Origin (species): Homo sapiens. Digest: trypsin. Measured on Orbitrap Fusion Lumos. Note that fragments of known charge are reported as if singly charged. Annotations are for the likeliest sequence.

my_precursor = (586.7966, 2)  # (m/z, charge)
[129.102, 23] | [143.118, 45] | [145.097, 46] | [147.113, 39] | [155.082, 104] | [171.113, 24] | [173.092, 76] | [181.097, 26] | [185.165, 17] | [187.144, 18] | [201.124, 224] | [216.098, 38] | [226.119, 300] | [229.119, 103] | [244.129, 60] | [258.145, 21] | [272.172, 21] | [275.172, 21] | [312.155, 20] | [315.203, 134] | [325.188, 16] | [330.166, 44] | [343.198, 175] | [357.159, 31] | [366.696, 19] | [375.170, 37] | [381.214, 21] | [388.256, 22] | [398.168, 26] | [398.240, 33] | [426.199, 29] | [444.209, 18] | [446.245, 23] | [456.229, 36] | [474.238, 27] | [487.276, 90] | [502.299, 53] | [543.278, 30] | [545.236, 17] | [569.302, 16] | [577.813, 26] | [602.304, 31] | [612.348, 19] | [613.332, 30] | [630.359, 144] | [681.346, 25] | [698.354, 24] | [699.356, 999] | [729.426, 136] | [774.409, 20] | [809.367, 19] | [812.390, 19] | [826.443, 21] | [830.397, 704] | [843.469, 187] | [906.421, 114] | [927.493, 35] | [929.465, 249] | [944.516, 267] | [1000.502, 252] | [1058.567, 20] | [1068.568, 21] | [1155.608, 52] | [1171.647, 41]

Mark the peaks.
m/z 487.276: y4
m/z 602.304: y5
m/z 699.356: y6
m/z 830.397: y7
m/z 929.465: y8
m/z 1000.502: y9
m/z 173.092: b2
m/z 244.129: b3
m/z 343.198: b4
m/z 474.238: b5
m/z 681.346: y6-H2O
m/z 812.390: y7-H2O
m/z 155.082: b2-H2O
m/z 226.119: b3-H2O
m/z 325.188: b4-H2O
m/z 456.229: b5-H2O
m/z 145.097: a2
m/z 315.203: a4
m/z 446.245: a5
m/z 143.118: internal AV-CO
m/z 171.113: internal AV
m/z 398.168: internal PDGQ
m/z 545.236: internal PDGQF

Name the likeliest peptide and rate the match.
ATAVMPDGQFK(+8) (0.99)